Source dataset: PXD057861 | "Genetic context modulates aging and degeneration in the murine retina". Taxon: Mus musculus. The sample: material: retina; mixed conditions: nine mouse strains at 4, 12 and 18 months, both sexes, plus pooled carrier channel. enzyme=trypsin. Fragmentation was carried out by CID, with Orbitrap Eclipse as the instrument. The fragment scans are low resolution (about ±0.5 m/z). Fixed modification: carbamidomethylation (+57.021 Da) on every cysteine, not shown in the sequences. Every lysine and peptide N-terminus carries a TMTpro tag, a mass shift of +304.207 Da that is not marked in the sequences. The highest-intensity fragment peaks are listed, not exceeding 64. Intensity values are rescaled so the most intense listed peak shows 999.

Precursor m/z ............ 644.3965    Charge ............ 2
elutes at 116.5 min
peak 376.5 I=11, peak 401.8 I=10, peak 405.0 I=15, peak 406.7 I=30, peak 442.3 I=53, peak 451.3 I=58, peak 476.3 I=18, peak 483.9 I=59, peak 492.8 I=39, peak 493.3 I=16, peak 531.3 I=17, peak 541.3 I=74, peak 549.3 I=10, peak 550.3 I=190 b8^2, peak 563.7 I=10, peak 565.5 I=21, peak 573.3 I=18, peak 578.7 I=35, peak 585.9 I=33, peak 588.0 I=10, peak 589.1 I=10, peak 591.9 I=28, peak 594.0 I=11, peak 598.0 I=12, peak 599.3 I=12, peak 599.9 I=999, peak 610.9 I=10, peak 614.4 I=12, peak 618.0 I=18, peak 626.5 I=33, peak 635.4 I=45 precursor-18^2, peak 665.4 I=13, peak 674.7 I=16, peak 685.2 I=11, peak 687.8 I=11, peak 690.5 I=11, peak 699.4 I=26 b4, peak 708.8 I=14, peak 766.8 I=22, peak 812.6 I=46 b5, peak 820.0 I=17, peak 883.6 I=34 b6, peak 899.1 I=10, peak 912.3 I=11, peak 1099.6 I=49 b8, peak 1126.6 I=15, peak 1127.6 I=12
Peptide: APILIATDVA (confidence 90%)
PTMs: only the fixed ones; Chemical formula: C53[13C]7H103N11[15N]2O17; Mass error: +1.1 ppm; Explained intensity: 17%; Bond coverage: 4 of 9; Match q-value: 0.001; Measured neutral mass: 1286.778 Da